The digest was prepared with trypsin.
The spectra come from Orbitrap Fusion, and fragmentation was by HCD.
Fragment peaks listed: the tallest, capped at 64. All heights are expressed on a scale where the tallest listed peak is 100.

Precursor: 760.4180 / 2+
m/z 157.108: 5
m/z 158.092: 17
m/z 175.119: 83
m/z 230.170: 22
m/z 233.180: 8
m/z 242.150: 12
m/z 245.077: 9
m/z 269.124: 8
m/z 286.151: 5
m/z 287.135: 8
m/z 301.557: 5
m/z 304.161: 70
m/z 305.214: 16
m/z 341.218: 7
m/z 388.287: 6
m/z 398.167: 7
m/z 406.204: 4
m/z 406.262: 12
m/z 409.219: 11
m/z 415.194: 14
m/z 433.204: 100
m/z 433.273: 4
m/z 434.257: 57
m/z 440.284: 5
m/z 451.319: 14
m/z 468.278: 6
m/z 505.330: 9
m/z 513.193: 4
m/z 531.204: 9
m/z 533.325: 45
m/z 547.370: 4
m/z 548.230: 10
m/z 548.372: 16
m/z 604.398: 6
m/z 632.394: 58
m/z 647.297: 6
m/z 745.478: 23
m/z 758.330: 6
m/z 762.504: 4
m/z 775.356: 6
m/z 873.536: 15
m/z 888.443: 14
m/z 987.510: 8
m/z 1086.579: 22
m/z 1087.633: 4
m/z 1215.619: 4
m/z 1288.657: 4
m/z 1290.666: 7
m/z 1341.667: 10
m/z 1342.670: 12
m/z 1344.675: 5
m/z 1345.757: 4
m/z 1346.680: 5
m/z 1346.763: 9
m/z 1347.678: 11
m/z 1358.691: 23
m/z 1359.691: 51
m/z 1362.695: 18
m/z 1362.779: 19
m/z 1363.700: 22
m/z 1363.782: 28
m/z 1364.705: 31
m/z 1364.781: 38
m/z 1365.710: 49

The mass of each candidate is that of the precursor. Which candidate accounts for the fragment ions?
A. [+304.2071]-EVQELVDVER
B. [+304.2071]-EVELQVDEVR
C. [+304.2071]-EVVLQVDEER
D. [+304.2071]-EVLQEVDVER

Best fit: C

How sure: 0.99
Interpreted peaks: 433.204 -> y3, 175.119 -> y1, 304.161 -> y2, 632.394 -> b3, 434.257 -> b1, 533.325 -> b2, 745.478 -> b4, 1086.579 -> y9, 158.092 -> y1-NH3, 305.214 -> intact tag, 873.536 -> b5, 888.443 -> y7, 415.194 -> y3-H2O, 242.150 -> internal LQ, 406.262 -> a1, 548.230 -> y4, 505.330 -> a2, 245.077 -> internal DE, 531.204 -> y4-NH3, 987.510 -> y8, 287.135 -> y2-NH3, 341.218 -> internal VLQ, 604.398 -> a3, 647.297 -> y5, 775.356 -> y6, 758.330 -> y6-NH3, 157.108 -> y1-H2O, 440.284 -> internal VVLQ, 286.151 -> y2-H2O, 1087.633 -> b7